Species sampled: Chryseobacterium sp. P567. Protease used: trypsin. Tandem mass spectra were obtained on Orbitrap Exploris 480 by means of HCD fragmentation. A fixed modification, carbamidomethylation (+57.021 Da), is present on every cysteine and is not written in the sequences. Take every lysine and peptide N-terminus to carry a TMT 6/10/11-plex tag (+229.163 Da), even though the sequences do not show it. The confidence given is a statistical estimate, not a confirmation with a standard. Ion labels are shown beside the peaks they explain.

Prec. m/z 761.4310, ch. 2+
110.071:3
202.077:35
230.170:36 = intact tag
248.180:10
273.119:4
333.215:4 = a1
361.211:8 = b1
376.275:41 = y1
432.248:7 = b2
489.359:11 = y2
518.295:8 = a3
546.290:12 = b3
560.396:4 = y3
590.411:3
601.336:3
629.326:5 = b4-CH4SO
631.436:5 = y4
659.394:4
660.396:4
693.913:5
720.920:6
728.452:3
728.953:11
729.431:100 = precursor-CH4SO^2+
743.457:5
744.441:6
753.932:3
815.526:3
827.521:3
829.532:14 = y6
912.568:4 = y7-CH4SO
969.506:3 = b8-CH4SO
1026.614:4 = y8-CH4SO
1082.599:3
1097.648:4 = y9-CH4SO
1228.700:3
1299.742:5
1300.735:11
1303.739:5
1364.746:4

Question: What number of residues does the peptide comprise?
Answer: Length: 10 residues.

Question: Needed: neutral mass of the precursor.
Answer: From (m/z − 1.00728) × 2 we get 1520.847 Da.

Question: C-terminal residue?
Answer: Lysine, symbol K.

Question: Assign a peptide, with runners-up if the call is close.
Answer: MANM(ox)PTAAIK
Confidence: 99%
Other candidates: none in contention